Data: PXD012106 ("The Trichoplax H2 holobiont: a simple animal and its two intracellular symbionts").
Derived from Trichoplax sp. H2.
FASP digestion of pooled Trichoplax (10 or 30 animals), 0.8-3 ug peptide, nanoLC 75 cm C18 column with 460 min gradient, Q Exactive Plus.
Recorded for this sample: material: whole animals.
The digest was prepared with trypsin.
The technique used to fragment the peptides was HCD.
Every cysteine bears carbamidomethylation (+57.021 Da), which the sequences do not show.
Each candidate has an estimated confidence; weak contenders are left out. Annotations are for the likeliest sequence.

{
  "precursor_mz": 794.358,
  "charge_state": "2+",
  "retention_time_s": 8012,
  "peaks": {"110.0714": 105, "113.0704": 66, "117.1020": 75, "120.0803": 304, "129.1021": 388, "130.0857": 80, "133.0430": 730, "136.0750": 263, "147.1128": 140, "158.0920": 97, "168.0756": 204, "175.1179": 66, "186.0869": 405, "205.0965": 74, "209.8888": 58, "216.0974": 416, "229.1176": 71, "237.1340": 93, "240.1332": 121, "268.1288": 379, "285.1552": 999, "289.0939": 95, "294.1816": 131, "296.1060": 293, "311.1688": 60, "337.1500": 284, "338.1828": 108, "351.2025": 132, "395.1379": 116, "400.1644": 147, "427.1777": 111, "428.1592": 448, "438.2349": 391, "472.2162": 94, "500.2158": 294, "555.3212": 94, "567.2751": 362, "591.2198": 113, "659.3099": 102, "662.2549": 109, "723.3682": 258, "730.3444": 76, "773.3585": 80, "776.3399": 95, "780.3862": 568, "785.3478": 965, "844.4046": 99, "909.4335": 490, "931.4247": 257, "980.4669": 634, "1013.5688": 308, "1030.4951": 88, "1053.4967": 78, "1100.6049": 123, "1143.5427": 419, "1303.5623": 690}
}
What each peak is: immonium F at 120.0803; y1-H2O at 129.1021; y1-NH3 at 130.0857; immonium C(cam) at 133.0430; immonium Y at 136.0750; y1 at 147.1128; a2 at 158.0920; b2-H2O at 168.0756; b2 at 186.0869; int GF at 205.0965; int VE at 229.1176; b3-NH3 at 268.1288; b3 at 285.1552; y2 at 294.1816; y3 at 351.2025; int CYA at 395.1379; b4-H2O at 427.1777; b4-NH3 at 428.1592; y4 at 438.2349; y5 at 567.2751; b5-NH3 at 591.2198; b6-NH3 at 662.2549; y7 at 723.3682; y8 at 780.3862; precursor-H2O++ at 785.3478; y9 at 909.4335; y10 at 980.4669; y11 at 1143.5427; y12 at 1303.5623
Match: QGVCYAEGGVESGFK [0.99]
Mods: only the fixed ones
Molecular formula: C68H102N18O24S
Share of listed intensity explained: 73%
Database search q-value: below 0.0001
Measured neutral mass: 1586.701 Da